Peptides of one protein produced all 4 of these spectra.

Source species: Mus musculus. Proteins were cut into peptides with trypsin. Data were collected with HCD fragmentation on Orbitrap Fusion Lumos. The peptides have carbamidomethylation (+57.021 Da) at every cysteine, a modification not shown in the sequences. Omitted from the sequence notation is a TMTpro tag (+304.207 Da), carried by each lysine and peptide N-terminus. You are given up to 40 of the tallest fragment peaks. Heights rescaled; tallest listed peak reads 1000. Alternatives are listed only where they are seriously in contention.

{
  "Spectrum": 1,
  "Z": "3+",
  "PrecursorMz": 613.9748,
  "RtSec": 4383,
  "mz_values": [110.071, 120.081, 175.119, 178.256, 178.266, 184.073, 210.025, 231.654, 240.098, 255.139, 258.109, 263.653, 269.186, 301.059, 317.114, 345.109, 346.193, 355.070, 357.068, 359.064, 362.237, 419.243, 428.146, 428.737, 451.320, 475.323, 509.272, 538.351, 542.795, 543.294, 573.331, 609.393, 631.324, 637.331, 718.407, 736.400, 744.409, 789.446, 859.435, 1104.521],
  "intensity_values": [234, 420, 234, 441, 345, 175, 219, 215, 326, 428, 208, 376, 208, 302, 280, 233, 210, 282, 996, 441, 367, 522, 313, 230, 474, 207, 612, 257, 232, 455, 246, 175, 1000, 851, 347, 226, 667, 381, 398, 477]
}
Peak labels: 175.119 = y_1 +R | 419.243 = y_3 +ML | 631.324 = y_5 +PD | 744.409 = y_6 +I | 859.435 = y_7 +D | 1104.521 = y_9 +NM | 362.237 = b_1 +G | 509.272 = b_2 +M[Oxidation] | 637.331 = b_3 +Q | 736.400 = b_4 +V | 573.331 = b_3-CH4SO
Best candidate: GM[Oxidation]QVNMDIPDMLR, secure, 99%

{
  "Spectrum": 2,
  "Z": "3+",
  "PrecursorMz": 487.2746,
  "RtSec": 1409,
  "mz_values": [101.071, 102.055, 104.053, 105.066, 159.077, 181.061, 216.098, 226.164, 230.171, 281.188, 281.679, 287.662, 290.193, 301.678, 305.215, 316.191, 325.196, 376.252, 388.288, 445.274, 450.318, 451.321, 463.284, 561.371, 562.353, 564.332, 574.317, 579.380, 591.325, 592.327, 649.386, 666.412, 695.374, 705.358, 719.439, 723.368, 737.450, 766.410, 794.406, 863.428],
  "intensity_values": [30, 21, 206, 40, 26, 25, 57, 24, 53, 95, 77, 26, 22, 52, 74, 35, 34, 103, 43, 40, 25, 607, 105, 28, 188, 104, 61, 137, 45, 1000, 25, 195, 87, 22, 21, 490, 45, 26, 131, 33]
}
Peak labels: 451.321 = y_1 +K | 226.164 = y_1++ | 579.380 = y_2 +Q | 290.193 = y_2++ | 666.412 = y_3 +S | 737.450 = y_4 +A | 376.252 = b_1 +A | 463.284 = b_2 +S | 592.327 = b_3 +E | 723.368 = b_4 +M | 794.406 = b_5 +A | 561.371 = y_2-H2O | 562.353 = y_2-NH3 | 281.679 = y_2-NH3++ | 649.386 = y_3-NH3 | 325.196 = y_3-NH3++ | 719.439 = y_4-H2O | 445.274 = b_2-H2O | 574.317 = b_3-H2O | 705.358 = b_4-H2O | 863.428 = b_6-H2O | 564.332 = a_3 | 695.374 = a_4 | 766.410 = a_5 | 159.077 = internal-AS | 216.098 = internal-SQ | 101.071 = Imm-Q | 102.055 = Imm-E | 104.053 = Imm-M | 305.215 = whole tag
Best candidate: ASEMASQK, secure, 99%

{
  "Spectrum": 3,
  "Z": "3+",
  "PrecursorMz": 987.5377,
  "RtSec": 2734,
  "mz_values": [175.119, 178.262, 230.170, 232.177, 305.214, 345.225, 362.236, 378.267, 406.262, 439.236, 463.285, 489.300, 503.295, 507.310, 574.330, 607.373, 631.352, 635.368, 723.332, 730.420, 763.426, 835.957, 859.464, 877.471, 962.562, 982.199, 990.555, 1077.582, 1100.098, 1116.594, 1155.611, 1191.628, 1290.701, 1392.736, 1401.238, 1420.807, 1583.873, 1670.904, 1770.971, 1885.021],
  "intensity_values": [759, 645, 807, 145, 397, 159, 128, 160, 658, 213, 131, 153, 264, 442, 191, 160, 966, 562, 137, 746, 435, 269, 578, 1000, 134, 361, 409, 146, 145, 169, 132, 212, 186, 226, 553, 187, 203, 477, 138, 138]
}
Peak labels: 175.119 = y_1 +R | 345.225 = y_3 +AV | 503.295 = y_5 +GT | 574.330 = y_6 +A | 631.352 = y_7 +G | 730.420 = y_8 +V | 859.464 = y_9 +E | 1420.807 = y_11 +KE | 1583.873 = y_12 +Y | 1670.904 = y_13 +S | 835.957 = y_13++ | 406.262 = b_1 +T | 507.310 = b_2 +T | 635.368 = b_3 +Q | 763.426 = b_4 +Q | 877.471 = b_5 +N | 990.555 = b_6 +I | 1077.582 = b_7 +S | 1191.628 = b_8 +N | 1290.701 = b_9 +V | 489.300 = b_2-H2O | 378.267 = a_1 | 607.373 = a_3 | 962.562 = a_6 | 305.214 = whole tag
Best candidate: TTQQNISNVSYKEEVGAGTAVR, secure, 99%

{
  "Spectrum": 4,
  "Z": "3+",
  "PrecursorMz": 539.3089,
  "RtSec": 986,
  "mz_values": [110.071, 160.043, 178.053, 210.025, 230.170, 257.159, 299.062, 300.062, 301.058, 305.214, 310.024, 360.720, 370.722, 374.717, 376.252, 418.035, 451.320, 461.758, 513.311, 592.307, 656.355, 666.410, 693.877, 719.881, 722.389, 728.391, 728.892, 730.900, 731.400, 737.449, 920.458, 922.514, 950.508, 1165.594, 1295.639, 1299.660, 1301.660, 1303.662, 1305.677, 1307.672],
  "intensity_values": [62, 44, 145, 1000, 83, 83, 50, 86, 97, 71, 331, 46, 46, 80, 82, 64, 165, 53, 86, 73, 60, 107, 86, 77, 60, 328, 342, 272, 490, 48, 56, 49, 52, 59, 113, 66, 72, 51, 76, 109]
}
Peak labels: 451.320 = y_1 +K | 666.410 = y_3 +SQ | 737.449 = y_4 +A | 374.717 = b_4++ | 950.508 = b_6 +MA | 1165.594 = b_8 +SQ | 731.400 = b_4-NH3 | 922.514 = a_6 | 305.214 = whole tag
Best candidate: RASEMASQK, secure, 99%

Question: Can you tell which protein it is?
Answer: Nebulette (Nebl, B7ZCI2).

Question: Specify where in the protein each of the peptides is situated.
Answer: RASEMASQK (513-521), ASEMASQK (514-521), GMQVNMDIPDMLR (535-547), TTQQNISNVSYKEEVGAGTAVR (585-606).

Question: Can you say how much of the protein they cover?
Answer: The peptides cover 44 of the 1014 residues, i.e. 4%.